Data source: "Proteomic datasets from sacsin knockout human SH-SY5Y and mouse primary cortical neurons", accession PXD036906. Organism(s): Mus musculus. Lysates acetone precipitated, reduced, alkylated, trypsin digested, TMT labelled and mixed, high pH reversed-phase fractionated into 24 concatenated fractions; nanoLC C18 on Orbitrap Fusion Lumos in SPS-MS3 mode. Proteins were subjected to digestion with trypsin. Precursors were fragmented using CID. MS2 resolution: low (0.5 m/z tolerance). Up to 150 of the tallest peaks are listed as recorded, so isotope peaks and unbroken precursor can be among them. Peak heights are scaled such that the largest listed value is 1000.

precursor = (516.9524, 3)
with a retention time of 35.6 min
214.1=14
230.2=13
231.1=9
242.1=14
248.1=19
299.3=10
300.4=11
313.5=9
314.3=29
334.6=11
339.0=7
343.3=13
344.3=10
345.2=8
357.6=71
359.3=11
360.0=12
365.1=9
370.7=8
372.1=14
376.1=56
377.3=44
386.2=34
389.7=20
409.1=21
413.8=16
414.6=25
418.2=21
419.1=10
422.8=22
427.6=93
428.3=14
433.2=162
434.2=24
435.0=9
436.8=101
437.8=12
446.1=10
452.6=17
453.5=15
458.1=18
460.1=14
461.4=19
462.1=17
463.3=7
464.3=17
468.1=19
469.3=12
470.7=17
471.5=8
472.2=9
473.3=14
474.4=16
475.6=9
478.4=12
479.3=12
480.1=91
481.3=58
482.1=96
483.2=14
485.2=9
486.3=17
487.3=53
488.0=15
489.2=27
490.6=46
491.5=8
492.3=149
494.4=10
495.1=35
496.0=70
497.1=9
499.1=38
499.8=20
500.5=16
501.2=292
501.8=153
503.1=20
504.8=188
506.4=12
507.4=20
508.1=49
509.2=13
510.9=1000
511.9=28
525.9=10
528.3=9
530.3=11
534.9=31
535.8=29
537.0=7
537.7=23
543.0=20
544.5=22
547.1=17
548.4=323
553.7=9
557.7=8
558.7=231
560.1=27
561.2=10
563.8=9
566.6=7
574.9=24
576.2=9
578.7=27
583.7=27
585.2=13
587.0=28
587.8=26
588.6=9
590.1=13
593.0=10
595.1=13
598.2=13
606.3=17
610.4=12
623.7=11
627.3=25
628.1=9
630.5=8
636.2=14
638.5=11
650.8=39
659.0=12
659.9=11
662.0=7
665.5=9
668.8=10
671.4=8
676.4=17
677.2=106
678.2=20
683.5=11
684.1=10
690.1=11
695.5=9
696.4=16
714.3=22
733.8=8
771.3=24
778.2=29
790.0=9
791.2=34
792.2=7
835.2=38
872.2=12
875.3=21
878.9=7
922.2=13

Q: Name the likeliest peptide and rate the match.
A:
1) [TMT6plex]-IHFSGTEDGK[TMT6plex] (0.99)

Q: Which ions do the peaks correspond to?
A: [(357.6, "b4(2+)"), (376.1, "y1"), (386.2, "b5(2+)"), (418.2, "y6(2+)"), (427.6, "b6-H2O(2+)"), (433.2, "y2"), (434.2, "y2 M+1"), (436.8, "b6(2+)"), (480.1, "b2"), (492.3, "b7-H2O(2+)"), (501.2, "b7(2+)"), (510.9, "prec-H2O(3+)"), (548.4, "y3"), (558.7, "b8(2+)"), (627.3, "b3"), (628.1, "b3 M+1"), (677.2, "y4"), (678.2, "y4 M+1"), (714.3, "b4"), (771.3, "b5")]

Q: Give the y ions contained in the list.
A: y1, y2, y3, y4 and y6.

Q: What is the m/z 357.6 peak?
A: Peak m/z 357.6 -> b4(2+): the first 4 residues (IHFS), charge 2+.

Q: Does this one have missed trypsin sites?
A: None present.